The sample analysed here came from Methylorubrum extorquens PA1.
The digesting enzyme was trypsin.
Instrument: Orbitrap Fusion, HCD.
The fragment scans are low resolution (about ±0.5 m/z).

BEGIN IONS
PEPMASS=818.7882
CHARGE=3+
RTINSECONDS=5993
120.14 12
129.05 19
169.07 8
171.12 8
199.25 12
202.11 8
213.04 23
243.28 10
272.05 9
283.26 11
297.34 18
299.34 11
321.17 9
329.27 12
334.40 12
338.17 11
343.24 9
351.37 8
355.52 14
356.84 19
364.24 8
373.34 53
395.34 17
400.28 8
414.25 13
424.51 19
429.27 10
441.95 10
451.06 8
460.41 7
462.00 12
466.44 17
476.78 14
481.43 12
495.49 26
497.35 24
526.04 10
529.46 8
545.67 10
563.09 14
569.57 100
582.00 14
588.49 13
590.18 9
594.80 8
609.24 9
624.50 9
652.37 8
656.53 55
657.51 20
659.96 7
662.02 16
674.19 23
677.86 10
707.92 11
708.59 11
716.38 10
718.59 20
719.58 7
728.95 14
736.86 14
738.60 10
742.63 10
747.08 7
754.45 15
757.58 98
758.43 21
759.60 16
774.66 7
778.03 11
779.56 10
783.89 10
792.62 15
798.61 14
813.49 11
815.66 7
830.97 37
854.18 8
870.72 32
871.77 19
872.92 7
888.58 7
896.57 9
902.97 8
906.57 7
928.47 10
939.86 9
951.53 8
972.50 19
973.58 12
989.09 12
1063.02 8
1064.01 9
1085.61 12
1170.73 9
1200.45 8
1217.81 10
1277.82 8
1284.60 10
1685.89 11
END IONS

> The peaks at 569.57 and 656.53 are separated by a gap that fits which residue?
For a gap of 86.96, the match is serine (S), with residue mass 87.03.

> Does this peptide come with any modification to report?
None to report.

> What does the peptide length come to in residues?
23 residues long.

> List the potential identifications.
LGKPVVVATQMLESMITSPVPTR 99%

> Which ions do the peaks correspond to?
171.12,b2
299.34,b3
373.34,y3
495.49,b5
497.35,b10^2
563.09,b11^2
569.57,y5
656.53,y6
657.51,y6 iso1
718.59,b14-H2O^2
757.58,y7
758.43,y7 iso1
870.72,y8
871.77,y8 iso1
1217.81,y11

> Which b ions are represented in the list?
b2, b3, b5, b10 and b11.

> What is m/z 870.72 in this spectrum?
You are looking at y8 at m/z 870.72, which corresponds to the last 8 residues (ITSPVPTR), charge 1+.

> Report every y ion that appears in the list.
y3, y5, y6, y7, y8 and y11.